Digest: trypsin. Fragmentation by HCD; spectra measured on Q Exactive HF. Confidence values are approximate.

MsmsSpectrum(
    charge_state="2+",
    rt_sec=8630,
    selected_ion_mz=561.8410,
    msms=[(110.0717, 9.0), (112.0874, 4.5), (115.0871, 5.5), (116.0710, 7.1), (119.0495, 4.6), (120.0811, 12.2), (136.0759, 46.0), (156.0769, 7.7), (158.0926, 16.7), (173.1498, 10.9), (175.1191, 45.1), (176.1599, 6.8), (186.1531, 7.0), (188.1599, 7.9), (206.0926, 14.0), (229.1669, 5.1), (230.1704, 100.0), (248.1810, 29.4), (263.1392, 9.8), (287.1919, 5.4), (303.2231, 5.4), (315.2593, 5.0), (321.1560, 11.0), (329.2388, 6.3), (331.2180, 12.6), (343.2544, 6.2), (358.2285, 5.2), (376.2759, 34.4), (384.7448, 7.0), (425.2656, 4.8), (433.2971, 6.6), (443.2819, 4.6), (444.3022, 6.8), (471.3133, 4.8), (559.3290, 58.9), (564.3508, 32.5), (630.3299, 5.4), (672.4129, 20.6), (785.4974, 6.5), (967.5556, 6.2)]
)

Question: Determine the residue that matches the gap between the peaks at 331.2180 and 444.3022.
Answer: That is a gap of 113.0842, so it matches leucine or isoleucine (L/I) (residue mass 113.0841).

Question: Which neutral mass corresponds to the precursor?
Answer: The neutral mass is 1121.667 Da, from (m/z − 1.00728) × 2.

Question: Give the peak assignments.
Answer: 112.0874 (imm. R-NH3) | 136.0759 (imm. Y) | 158.0926 (y1-NH3) | 175.1191 (y1) | 230.1704 (tag ion) | 303.2231 (a1) | 321.1560 (y2-NH3) | 331.2180 (b1) | 444.3022 (b2) | 559.3290 (b3) | 564.3508 (y4) | 672.4129 (b4) | 785.4974 (b5)

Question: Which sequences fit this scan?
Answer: [TMT6plex]-TLDLLYR - 0.99

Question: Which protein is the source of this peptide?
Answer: Clathrin/coatomer adaptor adaptin-like N-terminal domain-containing protein (EHUX00137_LOCUS7617, A0A7S3RTG2), residues 393 to 399 (not unique: other genes encoding it, 4).

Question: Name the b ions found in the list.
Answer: b1, b2, b3, b4 and b5.